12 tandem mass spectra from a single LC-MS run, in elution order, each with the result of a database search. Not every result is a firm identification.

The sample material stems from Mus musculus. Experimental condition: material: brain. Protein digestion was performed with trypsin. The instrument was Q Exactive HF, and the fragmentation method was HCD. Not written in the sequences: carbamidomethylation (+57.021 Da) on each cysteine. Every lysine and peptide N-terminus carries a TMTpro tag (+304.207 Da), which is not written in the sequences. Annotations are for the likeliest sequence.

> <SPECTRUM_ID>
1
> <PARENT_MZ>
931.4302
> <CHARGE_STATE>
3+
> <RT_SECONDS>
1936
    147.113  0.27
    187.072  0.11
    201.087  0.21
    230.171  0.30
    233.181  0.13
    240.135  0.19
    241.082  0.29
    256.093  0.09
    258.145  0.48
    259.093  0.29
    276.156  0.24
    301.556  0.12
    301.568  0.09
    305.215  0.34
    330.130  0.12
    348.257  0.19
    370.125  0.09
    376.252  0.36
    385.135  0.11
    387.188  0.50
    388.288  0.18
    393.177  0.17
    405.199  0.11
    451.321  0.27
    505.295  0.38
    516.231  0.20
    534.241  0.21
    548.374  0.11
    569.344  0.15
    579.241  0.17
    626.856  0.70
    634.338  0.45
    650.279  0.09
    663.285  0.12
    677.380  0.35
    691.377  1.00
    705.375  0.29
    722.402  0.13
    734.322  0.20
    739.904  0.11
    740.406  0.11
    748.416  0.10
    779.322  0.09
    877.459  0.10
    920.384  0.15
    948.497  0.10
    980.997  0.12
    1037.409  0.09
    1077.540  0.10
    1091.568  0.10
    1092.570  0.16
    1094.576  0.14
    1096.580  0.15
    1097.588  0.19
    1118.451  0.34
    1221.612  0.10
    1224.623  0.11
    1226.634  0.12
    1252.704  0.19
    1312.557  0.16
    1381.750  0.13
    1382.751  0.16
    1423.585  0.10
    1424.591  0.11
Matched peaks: 305.215 [cleaved tag], 1118.451 [b7], 1312.557 [b9]
ID: S[Phospho]NDTSQTPPGETVPRASM[Oxidation]CSIR with an M+1 precursor
Confidence in the match: very low, 10%
Lower-ranked matches: SNDT[Phospho]SQTPPGETVPRASM[Oxidation]CSIR with an M+1 precursor (very low, 10%); SNDTSQT[Phospho]PPGETVPRASM[Oxidation]CSIR with an M+1 precursor (very low, 5%); none of these (moderate, 75%)

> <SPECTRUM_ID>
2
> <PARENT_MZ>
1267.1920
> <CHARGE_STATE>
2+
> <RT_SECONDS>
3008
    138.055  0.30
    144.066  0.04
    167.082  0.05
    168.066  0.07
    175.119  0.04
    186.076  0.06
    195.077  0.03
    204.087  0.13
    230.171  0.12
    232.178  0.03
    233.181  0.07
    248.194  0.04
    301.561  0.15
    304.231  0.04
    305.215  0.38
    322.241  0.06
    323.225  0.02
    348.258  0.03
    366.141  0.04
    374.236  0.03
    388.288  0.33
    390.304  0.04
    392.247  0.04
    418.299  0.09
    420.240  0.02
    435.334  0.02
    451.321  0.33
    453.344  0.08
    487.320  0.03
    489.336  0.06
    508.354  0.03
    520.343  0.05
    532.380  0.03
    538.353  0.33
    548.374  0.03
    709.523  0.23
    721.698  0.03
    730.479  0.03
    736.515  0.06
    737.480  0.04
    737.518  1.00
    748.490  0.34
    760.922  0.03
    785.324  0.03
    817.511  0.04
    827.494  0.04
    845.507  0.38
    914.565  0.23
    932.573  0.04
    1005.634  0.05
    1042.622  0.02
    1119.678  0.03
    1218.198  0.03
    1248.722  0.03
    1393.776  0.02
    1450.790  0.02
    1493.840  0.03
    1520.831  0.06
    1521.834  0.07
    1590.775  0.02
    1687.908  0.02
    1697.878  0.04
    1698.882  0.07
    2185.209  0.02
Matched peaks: 305.215 [cleaved tag], 451.321 [y1], 520.343 [y2-H2O], 538.353 [y2], 709.523 [a1], 730.479 [y4-H2O], 737.518 [b1], 748.490 [y4], 760.922 [b10^2], 817.511 [y5-H3PO4], 914.565 [y6-H3PO4], 1005.634 [b4], 1042.622 [y8-H3PO4], 1119.678 [b5], 1248.722 [b6], 1520.831 [b10], 1521.834 [b10+i], 1697.878 [y15-H3PO4], 1698.882 [y15-H3PO4+i]
ID: KPGNNEGSGAPS[Phospho]PLSK with an M+1 precursor
Confidence in the match: high, 95%
PTMs: phosphorylation on S12
Protein's organism: Mus musculus
Order taken from the database: P2-N4, G7-A10, P11-S12, P13-L14

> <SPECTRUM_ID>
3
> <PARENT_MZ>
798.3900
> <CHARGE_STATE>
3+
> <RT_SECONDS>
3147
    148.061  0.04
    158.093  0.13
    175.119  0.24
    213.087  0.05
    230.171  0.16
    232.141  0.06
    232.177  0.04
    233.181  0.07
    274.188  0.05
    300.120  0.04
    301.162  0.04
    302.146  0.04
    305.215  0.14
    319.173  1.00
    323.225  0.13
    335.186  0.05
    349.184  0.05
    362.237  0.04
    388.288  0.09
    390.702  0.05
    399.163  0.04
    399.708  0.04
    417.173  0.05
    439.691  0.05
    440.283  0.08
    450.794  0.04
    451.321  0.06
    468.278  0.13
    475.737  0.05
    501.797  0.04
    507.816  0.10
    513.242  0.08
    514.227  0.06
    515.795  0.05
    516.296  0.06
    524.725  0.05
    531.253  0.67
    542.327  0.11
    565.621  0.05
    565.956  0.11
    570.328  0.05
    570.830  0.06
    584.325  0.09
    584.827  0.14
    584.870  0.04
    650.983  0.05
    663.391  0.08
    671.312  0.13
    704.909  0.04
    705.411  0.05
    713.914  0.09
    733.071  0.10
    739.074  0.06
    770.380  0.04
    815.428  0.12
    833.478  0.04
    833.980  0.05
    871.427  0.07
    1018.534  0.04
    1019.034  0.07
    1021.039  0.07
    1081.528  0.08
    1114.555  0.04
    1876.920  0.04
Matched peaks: 158.093 [y1-NH3], 175.119 [y1], 213.087 [int(PD)], 232.141 [y2], 300.120 [int(PDS)], 301.162 [y3-H2O], 302.146 [y3-NH3], 305.215 [cleaved tag], 319.173 [y3], 417.173 [y4-NH3], 440.283 [a1], 450.794 [b2^2], 468.278 [b1], 507.816 [b3^2], 513.242 [y5-H2O], 514.227 [y5-NH3], 531.253 [y5], 542.327 [b4-H3PO4^2], 663.391 [b6-H3PO4^2], 671.312 [y7-H3PO4], 713.914 [b7-H3PO4^2], 770.380 [y8-H3PO4], 871.427 [y9-H3PO4]
ID: YKNS[Phospho]LETVGT[Phospho]PDSGR with an M+1 precursor
Confidence in the match: very high, 99%
PTMs: phosphorylation on S4 and phosphorylation on T10
Protein's organism: Mus musculus
Order taken from the database: S4-T10, P11-D12

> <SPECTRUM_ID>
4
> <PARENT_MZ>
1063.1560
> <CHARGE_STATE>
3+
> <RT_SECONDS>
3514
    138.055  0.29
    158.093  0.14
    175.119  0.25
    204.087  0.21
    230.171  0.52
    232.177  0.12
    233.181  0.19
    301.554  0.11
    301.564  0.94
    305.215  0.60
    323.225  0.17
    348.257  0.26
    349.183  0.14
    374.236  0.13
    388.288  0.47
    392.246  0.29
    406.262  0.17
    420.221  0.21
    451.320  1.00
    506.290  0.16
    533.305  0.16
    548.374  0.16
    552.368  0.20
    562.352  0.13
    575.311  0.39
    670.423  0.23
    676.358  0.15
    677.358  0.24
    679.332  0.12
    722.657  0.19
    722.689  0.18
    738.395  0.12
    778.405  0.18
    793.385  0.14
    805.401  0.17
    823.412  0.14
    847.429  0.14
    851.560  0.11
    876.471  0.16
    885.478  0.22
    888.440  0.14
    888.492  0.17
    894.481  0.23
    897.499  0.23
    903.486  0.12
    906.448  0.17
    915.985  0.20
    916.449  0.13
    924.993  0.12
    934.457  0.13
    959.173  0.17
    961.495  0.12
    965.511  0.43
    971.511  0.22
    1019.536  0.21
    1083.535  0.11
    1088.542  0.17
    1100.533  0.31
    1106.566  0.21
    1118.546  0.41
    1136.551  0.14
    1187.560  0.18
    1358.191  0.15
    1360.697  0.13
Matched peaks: 158.093 [y1-NH3], 175.119 [y1], 305.215 [cleaved tag], 349.183 [y3], 392.246 [b1], 420.221 [y4], 506.290 [b2], 533.305 [y5], 575.311 [b3-H2O], 676.358 [b4-H2O], 677.358 [y7], 778.405 [y8], 805.401 [b5-H2O], 823.412 [b5], 847.429 [y9-H3PO4], 906.448 [b6-H3PO4], 934.457 [y10-H3PO4], 1019.536 [b7-H3PO4], 1106.566 [b8-H3PO4], 1118.546 [y12-H3PO4]
ID: SNSTET[Phospho]LSPAKS[Phospho]PSSS[Phospho]TGSIASSR
Confidence in the match: low, 45%
Lower-ranked matches: SNSTETLS[Phospho]PAKS[Phospho]PSSS[Phospho]TGSIASSR (very low, 25%); SNSTET[Phospho]LS[Phospho]PAKSPSSS[Phospho]TGSIASSR (very low, 10%); none of these (very low, 20%)
Protein's organism: Mus musculus

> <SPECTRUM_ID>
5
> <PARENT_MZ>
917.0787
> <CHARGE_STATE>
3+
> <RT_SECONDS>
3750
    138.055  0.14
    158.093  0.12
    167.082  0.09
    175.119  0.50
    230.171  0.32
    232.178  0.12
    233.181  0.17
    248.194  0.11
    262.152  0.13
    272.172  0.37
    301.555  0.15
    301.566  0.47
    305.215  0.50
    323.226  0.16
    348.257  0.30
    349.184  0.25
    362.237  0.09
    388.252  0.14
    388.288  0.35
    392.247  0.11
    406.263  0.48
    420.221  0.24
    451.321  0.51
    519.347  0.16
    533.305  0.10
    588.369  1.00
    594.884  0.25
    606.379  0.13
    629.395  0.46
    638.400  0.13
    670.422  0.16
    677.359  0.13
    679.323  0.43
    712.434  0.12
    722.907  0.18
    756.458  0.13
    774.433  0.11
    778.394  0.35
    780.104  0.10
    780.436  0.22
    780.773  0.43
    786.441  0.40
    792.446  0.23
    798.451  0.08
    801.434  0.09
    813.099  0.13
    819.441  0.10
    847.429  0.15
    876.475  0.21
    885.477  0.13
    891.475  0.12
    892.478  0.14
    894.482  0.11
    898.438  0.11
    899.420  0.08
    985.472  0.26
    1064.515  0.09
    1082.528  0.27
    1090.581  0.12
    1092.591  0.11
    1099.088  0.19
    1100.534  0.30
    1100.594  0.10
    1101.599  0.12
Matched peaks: 158.093 [y1-NH3], 175.119 [y1], 262.152 [y2], 305.215 [cleaved tag], 349.184 [y3], 406.263 [b1], 420.221 [y4], 519.347 [b2], 533.305 [y5], 588.369 [b3-H3PO4], 594.884 [b6-H3PO4^2], 638.400 [b7-H3PO4^2], 677.359 [y7], 756.458 [b5-H3PO4], 847.429 [y9-H3PO4]
ID: TLS[Phospho]PAKSPS[Phospho]S[Phospho]S[Phospho]TGSIASSR
Confidence in the match: low, 45%
Lower-ranked matches: TLS[Phospho]PAKS[Phospho]PSS[Phospho]S[Phospho]TGSIASSR (very low, 10%); TLS[Phospho]PAKS[Phospho]PS[Phospho]SS[Phospho]TGSIASSR (very low, 5%); none of these (low, 40%)

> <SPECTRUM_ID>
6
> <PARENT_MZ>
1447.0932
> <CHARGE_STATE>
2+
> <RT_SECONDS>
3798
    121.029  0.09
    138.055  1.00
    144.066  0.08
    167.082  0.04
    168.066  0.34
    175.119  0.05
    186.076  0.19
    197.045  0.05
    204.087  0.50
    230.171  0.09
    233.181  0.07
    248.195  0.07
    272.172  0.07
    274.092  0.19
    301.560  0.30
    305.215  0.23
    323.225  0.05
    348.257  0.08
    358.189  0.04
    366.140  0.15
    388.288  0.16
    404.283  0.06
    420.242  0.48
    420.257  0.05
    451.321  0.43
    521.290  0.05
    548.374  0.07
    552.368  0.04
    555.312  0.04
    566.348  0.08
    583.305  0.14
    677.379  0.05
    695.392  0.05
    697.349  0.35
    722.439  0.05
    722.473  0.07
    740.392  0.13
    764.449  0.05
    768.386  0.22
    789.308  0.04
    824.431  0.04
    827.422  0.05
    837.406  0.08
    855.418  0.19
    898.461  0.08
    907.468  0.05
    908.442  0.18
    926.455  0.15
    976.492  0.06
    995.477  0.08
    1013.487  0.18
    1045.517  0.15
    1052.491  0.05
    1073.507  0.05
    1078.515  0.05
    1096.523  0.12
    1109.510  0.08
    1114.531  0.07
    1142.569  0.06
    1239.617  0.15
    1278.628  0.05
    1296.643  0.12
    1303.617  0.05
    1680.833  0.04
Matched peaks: 305.215 [cleaved tag], 420.242 [b1], 451.321 [y1], 555.312 [a2], 566.348 [y2], 583.305 [b2], 677.379 [y3-H2O], 695.392 [y3], 697.349 [b3], 740.392 [a4], 768.386 [b4], 824.431 [y4], 827.422 [a5], 837.406 [b5-H2O], 855.418 [b5], 898.461 [a6], 907.468 [y5-CH4SO], 908.442 [b6-H2O], 926.455 [b6], 995.477 [b7-H2O], 1013.487 [b7], 1096.523 [b8-H2O], 1114.531 [b8], 1296.643 [b10-H3PO4]
ID: DYNASASTIS[Phospho]PPS[Phospho]S[Phospho]M[Oxidation]EEDK
Confidence in the match: high, 90%
PTMs: phosphorylation on S10, phosphorylation on S13, phosphorylation on S14 and oxidation on M15
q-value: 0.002
Protein's organism: Mus musculus
Order taken from the database: I9-M15

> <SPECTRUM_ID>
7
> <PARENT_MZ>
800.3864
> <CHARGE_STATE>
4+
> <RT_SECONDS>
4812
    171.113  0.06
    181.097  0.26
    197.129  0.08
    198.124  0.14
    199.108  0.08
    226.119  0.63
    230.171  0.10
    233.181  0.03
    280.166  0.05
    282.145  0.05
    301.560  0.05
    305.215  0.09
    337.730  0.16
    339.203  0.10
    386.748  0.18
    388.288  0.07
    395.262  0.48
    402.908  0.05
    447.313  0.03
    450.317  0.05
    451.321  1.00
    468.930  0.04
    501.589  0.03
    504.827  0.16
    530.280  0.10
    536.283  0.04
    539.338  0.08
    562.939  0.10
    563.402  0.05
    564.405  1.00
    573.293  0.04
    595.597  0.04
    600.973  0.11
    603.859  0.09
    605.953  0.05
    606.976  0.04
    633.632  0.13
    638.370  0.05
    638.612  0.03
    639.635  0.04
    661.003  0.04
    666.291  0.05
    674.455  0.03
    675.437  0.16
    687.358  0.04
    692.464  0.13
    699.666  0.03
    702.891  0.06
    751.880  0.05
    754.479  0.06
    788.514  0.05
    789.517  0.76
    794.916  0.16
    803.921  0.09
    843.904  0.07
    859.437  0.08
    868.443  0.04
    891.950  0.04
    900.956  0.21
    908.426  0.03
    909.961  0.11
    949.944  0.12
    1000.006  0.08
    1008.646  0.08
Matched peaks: 171.113 [int(PT-CO)], 181.097 [int(PT-H2O)], 197.129 [int(VP)], 198.124 [int(PQ-CO)], 199.108 [int(PT)], 226.119 [int(PQ)], 305.215 [cleaved tag], 339.203 [int(PQL)], 386.748 [y4-NH3^2], 395.262 [y4^2], 447.313 [b2^2], 451.321 [y1], 504.827 [b3^2], 539.338 [b4-H3PO4^2], 564.405 [y2], 603.859 [b5-H3PO4^2], 674.455 [y3-H2O], 675.437 [y3-NH3], 687.358 [b6-H3PO4^2], 692.464 [y3], 751.880 [b7-H3PO4^2], 789.517 [y4], 1008.646 [b3]
ID: KRDS[Phospho]ES[Phospho]ESDET[Phospho]PTVPQLK
Confidence in the match: low, 60%
Lower-ranked matches: KRDS[Phospho]ES[Phospho]ES[Phospho]DETPTVPQLK (very low, 20%); KRDS[Phospho]ES[Phospho]ESDETPT[Phospho]VPQLK (very low, 5%)
Protein's organism: Mus musculus

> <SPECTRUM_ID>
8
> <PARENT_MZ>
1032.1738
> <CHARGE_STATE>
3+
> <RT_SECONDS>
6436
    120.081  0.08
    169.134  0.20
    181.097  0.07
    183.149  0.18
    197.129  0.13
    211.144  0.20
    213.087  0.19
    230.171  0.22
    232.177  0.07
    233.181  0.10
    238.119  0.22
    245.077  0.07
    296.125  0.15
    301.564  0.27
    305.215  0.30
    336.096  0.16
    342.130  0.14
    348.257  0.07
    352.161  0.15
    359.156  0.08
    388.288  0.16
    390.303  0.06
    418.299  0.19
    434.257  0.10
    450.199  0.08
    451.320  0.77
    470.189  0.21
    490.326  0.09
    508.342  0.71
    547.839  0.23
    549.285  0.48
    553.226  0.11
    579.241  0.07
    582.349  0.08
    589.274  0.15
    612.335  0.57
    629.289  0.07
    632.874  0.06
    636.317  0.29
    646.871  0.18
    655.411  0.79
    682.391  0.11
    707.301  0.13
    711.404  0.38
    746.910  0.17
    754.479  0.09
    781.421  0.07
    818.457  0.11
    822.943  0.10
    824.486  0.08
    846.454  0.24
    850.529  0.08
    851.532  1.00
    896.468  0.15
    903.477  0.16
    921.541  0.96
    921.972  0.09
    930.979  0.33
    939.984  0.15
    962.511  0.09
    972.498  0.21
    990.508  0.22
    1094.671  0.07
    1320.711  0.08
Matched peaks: 305.215 [cleaved tag], 390.303 [a1], 418.299 [b1], 451.320 [y1], 490.326 [b3^2], 547.839 [b4^2], 582.349 [b5-H3PO4^2], 646.871 [b6-H3PO4^2], 682.391 [b7-H3PO4^2], 746.910 [b8-H3PO4^2], 1094.671 [b4]
ID: LKEDS[Phospho]EAES[Phospho]TESVPLVCK with an M+1 precursor
Confidence in the match: very low, 35%
Lower-ranked matches: LKEDS[Phospho]EAEST[Phospho]ESVPLVCK with an M+1 precursor (very low, 25%); LKEDS[Phospho]EAESTES[Phospho]VPLVCK with an M+1 precursor (very low, 25%); none of these (very low, 15%)
Protein's organism: Mus musculus

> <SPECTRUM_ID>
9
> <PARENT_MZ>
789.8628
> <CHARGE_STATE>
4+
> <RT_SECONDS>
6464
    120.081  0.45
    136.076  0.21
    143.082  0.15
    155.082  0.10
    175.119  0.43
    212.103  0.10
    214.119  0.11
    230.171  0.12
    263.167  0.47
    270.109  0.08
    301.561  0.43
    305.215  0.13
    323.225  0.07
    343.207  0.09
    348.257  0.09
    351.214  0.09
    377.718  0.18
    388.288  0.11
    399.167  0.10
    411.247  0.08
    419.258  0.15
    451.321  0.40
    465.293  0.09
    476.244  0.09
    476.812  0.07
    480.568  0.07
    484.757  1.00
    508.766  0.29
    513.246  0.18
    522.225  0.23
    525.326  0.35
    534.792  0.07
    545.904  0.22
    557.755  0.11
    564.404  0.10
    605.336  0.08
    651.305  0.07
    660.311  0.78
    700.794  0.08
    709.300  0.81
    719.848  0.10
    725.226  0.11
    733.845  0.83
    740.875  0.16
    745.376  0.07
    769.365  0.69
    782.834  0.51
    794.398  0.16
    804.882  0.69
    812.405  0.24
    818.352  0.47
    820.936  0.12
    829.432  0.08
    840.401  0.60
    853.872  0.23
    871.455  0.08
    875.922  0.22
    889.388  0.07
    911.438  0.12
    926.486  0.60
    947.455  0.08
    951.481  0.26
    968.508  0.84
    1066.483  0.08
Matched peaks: 120.081 [imm. F], 136.076 [imm. Y], 143.082 [int(AA)], 155.082 [int(PG)], 175.119 [y1], 212.103 [int(PGG)], 214.119 [int(AAA)], 263.167 [y4^2], 305.215 [cleaved tag], 343.207 [b3^2], 351.214 [int(PPR)], 377.718 [b4-H3PO4^2], 411.247 [y3-NH3], 484.757 [y9-H3PO4^2], 508.766 [b6-H3PO4^2], 522.225 [b10^3], 525.326 [y4], 545.904 [b11^3], 557.755 [b6^2], 660.311 [b9-H3PO4^2], 709.300 [b9^2], 733.845 [b10-H3PO4^2], 769.365 [b11-H3PO4^2], 782.834 [b10^2], 804.882 [b12-H3PO4^2], 818.352 [b11^2], 820.936 [y17-H3PO4^2], 840.401 [b13-H3PO4^2], 853.872 [b12^2], 871.455 [y8-H3PO4], 875.922 [b14-H3PO4^2], 889.388 [b13^2], 911.438 [b15-H3PO4^2], 968.508 [y9-H3PO4], 1066.483 [y9]
ID: RSHS[Phospho]FDMGDFAAAAAAVPGGYS[Phospho]PPRR with an M+1 precursor
Confidence in the match: moderate, 75%
Lower-ranked matches: RS[Phospho]HSFDMGDFAAAAAAVPGGYS[Phospho]PPRR with an M+1 precursor (very low, 20%)
Protein's organism: Mus musculus

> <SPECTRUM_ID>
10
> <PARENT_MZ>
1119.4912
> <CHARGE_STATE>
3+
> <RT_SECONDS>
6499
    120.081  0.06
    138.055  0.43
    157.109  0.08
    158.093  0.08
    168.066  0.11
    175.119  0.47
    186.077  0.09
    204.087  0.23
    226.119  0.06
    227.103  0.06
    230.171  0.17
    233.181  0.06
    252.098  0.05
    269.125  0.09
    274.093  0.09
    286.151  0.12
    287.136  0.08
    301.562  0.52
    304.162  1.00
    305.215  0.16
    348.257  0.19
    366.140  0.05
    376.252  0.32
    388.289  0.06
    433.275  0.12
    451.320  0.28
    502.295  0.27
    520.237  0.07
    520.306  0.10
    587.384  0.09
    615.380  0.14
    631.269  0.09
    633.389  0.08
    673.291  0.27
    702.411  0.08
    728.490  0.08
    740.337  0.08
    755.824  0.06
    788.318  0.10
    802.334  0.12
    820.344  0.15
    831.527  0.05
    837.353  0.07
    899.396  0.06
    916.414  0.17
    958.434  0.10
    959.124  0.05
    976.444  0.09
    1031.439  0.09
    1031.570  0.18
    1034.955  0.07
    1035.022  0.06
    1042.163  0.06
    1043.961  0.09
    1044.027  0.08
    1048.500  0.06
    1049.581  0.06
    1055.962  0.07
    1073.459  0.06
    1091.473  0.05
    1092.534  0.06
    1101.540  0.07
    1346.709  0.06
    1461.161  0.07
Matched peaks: 120.081 [imm. F], 157.109 [y1-H2O], 158.093 [y1-NH3], 175.119 [y1], 286.151 [y2-H2O], 287.136 [y2-NH3], 304.162 [y2], 305.215 [cleaved tag], 348.257 [a1], 376.252 [b1], 433.275 [b2], 502.295 [b3-H2O], 520.237 [y4], 520.306 [b3], 615.380 [b4-H2O], 631.269 [y5-H2O], 633.389 [b4], 702.411 [b5-H3PO4], 958.434 [y8-H2O], 976.444 [y8], 1031.570 [b8-H3PO4], 1073.459 [y9-H2O], 1091.473 [y9], 1346.709 [b11-H3PO4]
ID: AGSIS[Phospho]TLDSLDFARYS[Phospho]DDGNRETDER with an M+2 precursor
Confidence in the match: very low, 25%
Lower-ranked matches: AGSIS[Phospho]TLDSLDFARY[Phospho]SDDGNRETDER with an M+2 precursor (very low, 25%); AGSISTLDS[Phospho]LDFARYS[Phospho]DDGNRETDER with an M+2 precursor (very low, 10%); AGSIST[Phospho]LDSLDFARYS[Phospho]DDGNRETDER with an M+2 precursor (very low, 5%); none of these (very low, 35%)

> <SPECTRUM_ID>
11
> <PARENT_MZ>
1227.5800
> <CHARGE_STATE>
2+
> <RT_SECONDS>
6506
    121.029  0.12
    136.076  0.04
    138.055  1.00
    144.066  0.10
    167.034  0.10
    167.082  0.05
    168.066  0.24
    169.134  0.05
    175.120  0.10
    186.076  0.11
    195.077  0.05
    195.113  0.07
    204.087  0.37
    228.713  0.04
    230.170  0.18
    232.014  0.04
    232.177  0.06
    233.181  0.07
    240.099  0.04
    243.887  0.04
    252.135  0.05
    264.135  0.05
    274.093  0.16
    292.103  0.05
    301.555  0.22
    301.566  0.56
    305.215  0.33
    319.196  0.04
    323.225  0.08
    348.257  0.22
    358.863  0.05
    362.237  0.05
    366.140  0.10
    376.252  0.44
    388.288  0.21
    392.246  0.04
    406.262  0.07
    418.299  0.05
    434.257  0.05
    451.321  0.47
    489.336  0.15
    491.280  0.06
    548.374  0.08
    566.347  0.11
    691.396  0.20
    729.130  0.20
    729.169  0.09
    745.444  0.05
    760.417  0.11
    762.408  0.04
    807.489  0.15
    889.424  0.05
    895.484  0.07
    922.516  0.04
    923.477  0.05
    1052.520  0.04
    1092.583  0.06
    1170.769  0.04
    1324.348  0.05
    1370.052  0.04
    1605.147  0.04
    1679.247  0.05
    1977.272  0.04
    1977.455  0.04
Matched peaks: 136.076 [imm. Y], 305.215 [cleaved tag], 348.257 [a1], 376.252 [b1], 451.321 [y1], 489.336 [b2], 548.374 [a3], 566.347 [y2], 691.396 [b4], 760.417 [b5-H3PO4], 807.489 [y4], 922.516 [y5], 923.477 [b6-H3PO4], 1052.520 [b7-H3PO4], 1092.583 [y7-H3PO4]
ID: ALSDS[Phospho]YELS[Phospho]TDLQDK with an M+1 precursor
Confidence in the match: low, 60%
Lower-ranked matches: ALSDS[Phospho]YELST[Phospho]DLQDK with an M+1 precursor (very low, 30%)
Protein's organism: Mus musculus

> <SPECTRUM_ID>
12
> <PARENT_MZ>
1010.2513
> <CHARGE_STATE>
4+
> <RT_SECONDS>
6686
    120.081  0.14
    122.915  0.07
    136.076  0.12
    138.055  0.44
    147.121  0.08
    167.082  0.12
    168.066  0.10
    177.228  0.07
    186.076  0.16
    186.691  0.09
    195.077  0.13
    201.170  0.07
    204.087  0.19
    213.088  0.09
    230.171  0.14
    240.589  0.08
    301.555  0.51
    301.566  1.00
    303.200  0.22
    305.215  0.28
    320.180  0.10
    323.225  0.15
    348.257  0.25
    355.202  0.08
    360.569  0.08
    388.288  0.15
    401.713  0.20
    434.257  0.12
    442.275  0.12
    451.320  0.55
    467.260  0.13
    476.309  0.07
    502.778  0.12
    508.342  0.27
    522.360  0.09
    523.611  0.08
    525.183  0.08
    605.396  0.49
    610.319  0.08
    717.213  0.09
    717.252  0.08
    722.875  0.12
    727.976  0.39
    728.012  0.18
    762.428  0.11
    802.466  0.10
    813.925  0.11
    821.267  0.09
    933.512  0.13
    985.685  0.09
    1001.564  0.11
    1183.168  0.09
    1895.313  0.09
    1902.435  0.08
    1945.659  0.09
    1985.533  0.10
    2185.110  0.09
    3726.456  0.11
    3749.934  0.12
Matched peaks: 120.081 [imm. F], 136.076 [imm. Y], 303.200 [y3^2], 305.215 [cleaved tag], 320.180 [b3-H2O^2], 401.713 [b4-H2O^2], 442.275 [b1], 451.320 [y1], 467.260 [b5^2], 502.778 [b6^2], 508.342 [y2], 605.396 [y3], 722.875 [b10-H3PO4^2], 933.512 [b5]
ID: HQSYLALDET[Phospho]ETS[Phospho]PTKSPDSLEFSPGK with an M+1 precursor
Confidence in the match: very low, 25%
Lower-ranked matches: HQSYLALDET[Phospho]ETSPTKS[Phospho]PDSLEFSPGK with an M+1 precursor (very low, 15%); HQSYLALDET[Phospho]ETSPTKSPDSLEFS[Phospho]PGK with an M+1 precursor (very low, 10%); HQSYLALDETETS[Phospho]PTKS[Phospho]PDSLEFSPGK with an M+1 precursor (very low, 5%); none of these (low, 45%)